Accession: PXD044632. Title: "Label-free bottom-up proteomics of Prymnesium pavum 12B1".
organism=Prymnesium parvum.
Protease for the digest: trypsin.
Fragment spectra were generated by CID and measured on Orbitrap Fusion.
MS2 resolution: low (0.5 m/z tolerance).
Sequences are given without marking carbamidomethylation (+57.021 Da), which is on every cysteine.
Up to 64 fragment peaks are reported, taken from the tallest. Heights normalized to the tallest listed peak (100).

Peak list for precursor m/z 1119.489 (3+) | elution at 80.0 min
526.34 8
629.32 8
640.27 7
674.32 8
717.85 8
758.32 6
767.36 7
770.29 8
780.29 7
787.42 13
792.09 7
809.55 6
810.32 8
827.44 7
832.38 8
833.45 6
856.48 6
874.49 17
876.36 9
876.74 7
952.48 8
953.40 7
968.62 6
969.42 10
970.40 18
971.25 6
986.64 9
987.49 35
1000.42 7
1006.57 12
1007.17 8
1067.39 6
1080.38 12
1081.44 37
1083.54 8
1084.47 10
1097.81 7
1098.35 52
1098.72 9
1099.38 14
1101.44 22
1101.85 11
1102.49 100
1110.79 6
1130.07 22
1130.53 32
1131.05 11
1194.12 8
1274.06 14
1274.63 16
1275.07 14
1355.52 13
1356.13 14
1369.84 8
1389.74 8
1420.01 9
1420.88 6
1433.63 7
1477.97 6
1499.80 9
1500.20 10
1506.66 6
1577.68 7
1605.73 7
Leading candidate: GSDVCQYCQPPTIVGCTPPGKDM[Oxidation]FENPTGK (0.90)
Calculated mass: 3355.4618 Da
Cleavages seen: 10 of 29
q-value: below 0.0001
Protein: GH16 domain-containing protein (AB1Y20_003071, A0AB34JCJ9)
Species: Prymnesium parvum
Assignments:
526.34 8 n/a
629.32 8 b6-H2O
640.27 7 n/a
674.32 8 n/a
717.85 8 n/a
758.32 6 n/a
767.36 7 n/a
770.29 8 n/a
780.29 7 n/a
787.42 13 n/a
792.09 7 n/a
809.55 6 n/a
810.32 8 b7
827.44 7 n/a
832.38 8 n/a
833.45 6 n/a
856.48 6 n/a
874.49 17 n/a
876.36 9 y16^2+
876.74 7 n/a
952.48 8 n/a
953.40 7 n/a
968.62 6 n/a
969.42 10 n/a
970.40 18 b8
971.25 6 b8 isotope
986.64 9 n/a
987.49 35 n/a
1000.42 7 n/a
1006.57 12 n/a
1007.17 8 n/a
1067.39 6 n/a
1080.38 12 b9-H2O
1081.44 37 y20^2+
1083.54 8 n/a
1084.47 10 n/a
1097.81 7 n/a
1098.35 52 b9
1098.72 9 n/a
1099.38 14 n/a
1101.44 22 n/a
1101.85 11 n/a
1102.49 100 n/a
1110.79 6 n/a
1130.07 22 n/a
1130.53 32 y21^2+
1131.05 11 n/a
1194.12 8 y22^2+
1274.06 14 y23^2+ or b23-H2O^2+
1274.63 16 n/a
1275.07 14 n/a
1355.52 13 y24^2+
1356.13 14 n/a
1369.84 8 n/a
1389.74 8 n/a
1420.01 9 y25^2+
1420.88 6 n/a
1433.63 7 y13
1477.97 6 n/a
1499.80 9 y26^2+
1500.20 10 n/a
1506.66 6 b13
1577.68 7 n/a
1605.73 7 n/a